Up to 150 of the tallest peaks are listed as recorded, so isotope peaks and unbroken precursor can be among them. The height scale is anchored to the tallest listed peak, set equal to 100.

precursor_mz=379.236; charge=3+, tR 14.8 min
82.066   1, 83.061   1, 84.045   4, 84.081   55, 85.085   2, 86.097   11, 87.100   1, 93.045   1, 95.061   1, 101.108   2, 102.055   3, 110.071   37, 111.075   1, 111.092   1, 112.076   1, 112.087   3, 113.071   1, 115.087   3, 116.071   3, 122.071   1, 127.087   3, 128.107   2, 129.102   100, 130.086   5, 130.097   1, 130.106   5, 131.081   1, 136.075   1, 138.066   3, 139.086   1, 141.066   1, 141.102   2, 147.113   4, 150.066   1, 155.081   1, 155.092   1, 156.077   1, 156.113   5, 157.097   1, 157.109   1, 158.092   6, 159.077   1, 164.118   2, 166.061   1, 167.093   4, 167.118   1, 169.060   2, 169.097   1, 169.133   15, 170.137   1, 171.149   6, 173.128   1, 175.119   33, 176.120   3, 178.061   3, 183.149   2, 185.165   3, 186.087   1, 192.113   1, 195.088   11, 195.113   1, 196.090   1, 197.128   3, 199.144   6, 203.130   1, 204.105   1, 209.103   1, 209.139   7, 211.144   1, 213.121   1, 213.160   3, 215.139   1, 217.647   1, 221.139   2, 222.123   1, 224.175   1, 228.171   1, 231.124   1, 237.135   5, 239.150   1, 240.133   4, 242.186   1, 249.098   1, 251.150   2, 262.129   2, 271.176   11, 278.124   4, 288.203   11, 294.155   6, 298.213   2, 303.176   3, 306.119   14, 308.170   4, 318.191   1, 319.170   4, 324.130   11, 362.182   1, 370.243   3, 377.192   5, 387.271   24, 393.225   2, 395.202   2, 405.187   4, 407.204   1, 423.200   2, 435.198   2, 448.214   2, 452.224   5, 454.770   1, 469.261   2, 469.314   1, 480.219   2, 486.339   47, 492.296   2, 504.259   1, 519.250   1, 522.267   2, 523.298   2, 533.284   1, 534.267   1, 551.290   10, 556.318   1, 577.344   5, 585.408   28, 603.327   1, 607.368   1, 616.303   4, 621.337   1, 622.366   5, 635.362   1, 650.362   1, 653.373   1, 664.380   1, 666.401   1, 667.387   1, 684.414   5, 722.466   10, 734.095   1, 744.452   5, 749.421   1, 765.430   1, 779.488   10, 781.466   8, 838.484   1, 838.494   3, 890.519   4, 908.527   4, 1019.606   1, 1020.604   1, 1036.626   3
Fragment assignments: y1 +R = 175.119 | y2 +I = 288.203 | y3 +V = 387.271 | y4 +V = 486.339 | y5 +V = 585.408 | y6 +H = 722.466 | y7 +G = 779.488 | y8 +E = 908.527 | y8²⁺ = 454.770 | y9 +K = 1036.626 | b2 +VK = 228.171 | b5 +EGH = 551.290 | b6 +V = 650.362 | y1-H2O = 157.109 | y1-NH3 = 158.092 | y2-NH3 = 271.176 | y3-NH3 = 370.243 | y4-NH3 = 469.314 | y8-H2O = 890.519 | y9-NH3 = 1019.606 | b2-NH3 = 211.144 | b5-H2O = 533.284 | b5-NH3 = 534.267 | a5 = 523.298 | a6 = 622.366 | internal-GHV = 294.155 | internal-VVV = 298.213 | internal-EGH-H2O = 306.119 | internal-EGH = 324.130 | internal-GHVV = 393.225 | internal-EGHV = 423.200 | internal-KEGH = 452.224 | E-H2O immonium = 84.045 | K-NH3 immonium = 84.081 | L/I immonium = 86.097 | K immonium = 101.108 | E immonium = 102.055 | H immonium = 110.071 | R-NH3 immonium = 112.087 | K-NH3 immonium+i = 85.085 | L/I immonium+i = 87.100 | H immonium+i = 111.075 | y1+i = 176.120 | y9-NH3+i = 1020.604
Candidate sequences:
- VKEGHVVVIR 0.99
PTMs: none
Matched intensity: 54%
Source protein: Dihydroxy-acid dehydratase (ilvD, A0A0B6AKN3)
Location: 426-435
Organism: Priestia megaterium
Measured neutral mass: 1134.686 Da
Stretches of unproven order: none

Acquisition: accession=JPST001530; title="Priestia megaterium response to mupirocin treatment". Biological source: Priestia megaterium NBRC 15308 = ATCC 14581. Sample conditions: strain: NBRC 15308 (ATCC 14581). Enzymatic digestion was performed using trypsin. The instrument used was Q Exactive.